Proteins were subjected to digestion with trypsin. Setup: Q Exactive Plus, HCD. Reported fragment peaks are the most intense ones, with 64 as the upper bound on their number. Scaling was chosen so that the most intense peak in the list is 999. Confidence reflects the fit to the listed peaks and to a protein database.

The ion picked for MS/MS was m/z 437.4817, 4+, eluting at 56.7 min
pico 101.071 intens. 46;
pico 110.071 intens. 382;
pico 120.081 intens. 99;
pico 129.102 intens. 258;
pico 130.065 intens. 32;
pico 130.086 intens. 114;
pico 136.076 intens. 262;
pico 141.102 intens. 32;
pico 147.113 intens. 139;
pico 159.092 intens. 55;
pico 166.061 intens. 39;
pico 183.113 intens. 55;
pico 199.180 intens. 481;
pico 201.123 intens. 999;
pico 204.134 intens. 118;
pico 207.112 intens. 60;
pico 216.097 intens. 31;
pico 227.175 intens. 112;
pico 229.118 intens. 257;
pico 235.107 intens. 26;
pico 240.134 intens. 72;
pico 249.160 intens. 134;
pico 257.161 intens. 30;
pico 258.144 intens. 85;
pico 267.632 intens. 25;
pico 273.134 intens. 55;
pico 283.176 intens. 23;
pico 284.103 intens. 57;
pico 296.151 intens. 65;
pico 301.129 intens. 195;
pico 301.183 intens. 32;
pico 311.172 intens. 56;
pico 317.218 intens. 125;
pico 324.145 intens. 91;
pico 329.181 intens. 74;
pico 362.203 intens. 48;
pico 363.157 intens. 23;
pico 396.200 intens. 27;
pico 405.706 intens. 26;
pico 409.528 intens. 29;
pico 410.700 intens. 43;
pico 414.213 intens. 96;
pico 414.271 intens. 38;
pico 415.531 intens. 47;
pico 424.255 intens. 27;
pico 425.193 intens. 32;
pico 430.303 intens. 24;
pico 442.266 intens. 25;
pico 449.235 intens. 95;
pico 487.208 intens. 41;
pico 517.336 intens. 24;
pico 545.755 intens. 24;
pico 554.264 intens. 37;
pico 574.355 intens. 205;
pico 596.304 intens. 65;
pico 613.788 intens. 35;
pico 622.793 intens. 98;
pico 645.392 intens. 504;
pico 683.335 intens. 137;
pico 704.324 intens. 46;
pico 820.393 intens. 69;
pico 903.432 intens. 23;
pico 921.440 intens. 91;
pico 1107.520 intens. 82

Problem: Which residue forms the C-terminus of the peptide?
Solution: Lysine, K.

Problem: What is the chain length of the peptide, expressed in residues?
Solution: Residue count: 14.

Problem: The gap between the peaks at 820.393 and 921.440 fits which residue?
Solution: gap=101.047; residue=threonine (T); residue mass=101.048

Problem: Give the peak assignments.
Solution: 101.07 (imm(Q)), 110.07 (imm(H)), 120.08 (imm(F)), 129.10 (y1-H2O), 130.09 (y1-NH3), 136.08 (imm(Y)), 147.11 (y1), 159.09 (imm(W)), 199.18 (a2), 227.18 (b2), 257.16 (y2-H2O), 258.14 (y2-NH3), 362.20 (y3), 410.70 (y7²⁺), 414.21 (int(LYH)), 415.53 (y10³⁺), 425.19 (int(HWT)), 449.24 (y4), 487.21 (int(YHW)), 545.76 (y9-NH3²⁺), 554.26 (y9²⁺), 596.30 (y5), 613.79 (y10-H2O²⁺), 622.79 (y10²⁺), 683.34 (y6), 704.32 (y11²⁺), 820.39 (y7), 903.43 (y8-H2O), 921.44 (y8), 1107.52 (y9)

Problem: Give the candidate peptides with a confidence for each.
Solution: LILYHWTHSFSSQK
Match confidence: 0.99
Next best: none found

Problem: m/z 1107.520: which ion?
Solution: The peak at m/z 1107.520 is y9: the last 9 residues (WTHSFSSQK), charge 1+.

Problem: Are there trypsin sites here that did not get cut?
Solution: No missed sites.

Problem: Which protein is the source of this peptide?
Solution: Ganglioside-induced differentiation-associated protein 1 (GDAP1, Q8TB36), residues 26 to 39.

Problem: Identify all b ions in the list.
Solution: b2.